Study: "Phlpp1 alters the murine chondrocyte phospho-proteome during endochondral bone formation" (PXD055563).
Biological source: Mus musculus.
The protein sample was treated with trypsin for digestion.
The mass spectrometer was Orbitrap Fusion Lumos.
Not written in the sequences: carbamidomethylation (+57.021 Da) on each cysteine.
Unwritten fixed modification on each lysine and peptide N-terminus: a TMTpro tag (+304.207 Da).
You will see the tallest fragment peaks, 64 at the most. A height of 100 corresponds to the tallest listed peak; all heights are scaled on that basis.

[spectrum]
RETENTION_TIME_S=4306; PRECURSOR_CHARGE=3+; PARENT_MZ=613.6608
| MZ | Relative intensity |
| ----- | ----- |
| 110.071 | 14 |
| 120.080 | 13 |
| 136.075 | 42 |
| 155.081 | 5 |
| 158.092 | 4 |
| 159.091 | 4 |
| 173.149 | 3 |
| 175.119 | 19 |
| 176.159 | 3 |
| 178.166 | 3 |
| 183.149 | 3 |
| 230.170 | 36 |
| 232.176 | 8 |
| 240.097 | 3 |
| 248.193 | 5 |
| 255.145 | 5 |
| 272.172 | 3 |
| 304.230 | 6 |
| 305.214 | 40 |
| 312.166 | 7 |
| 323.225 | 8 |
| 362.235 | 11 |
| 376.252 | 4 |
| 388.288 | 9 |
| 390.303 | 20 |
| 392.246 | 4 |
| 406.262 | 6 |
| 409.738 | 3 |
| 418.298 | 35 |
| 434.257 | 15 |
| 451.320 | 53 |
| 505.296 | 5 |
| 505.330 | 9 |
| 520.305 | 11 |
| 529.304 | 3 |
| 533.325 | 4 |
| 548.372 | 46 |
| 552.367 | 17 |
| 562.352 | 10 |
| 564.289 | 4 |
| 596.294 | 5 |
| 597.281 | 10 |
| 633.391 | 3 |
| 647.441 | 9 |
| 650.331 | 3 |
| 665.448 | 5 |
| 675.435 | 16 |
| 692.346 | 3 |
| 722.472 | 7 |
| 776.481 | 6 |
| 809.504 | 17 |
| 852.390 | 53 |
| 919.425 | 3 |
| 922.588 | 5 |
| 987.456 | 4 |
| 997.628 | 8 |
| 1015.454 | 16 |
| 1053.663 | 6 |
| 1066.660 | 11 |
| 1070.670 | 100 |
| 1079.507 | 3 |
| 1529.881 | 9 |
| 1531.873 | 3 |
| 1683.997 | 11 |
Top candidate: ESESDYLYPK
Chance of being right: 98%
Formula: C71[13C]14H129N13[15N]4O27; Bonds covered: 6 of 9; Protein: Urokinase-type plasminogen activator (Plau, P06869); Organism: Mus musculus; Residues whose order the peaks leave open: S2-E3, S4-D5, L7-Y8
Annotated peaks: 451.320 (y1) | 548.372 (y2) | 434.257 (b1) | 650.331 (b3) | 852.390 (b5) | 1015.454 (b6) | 406.262 (a1) | 987.456 (a6) | 136.075 (imm Y) | 305.214 (cleaved tag)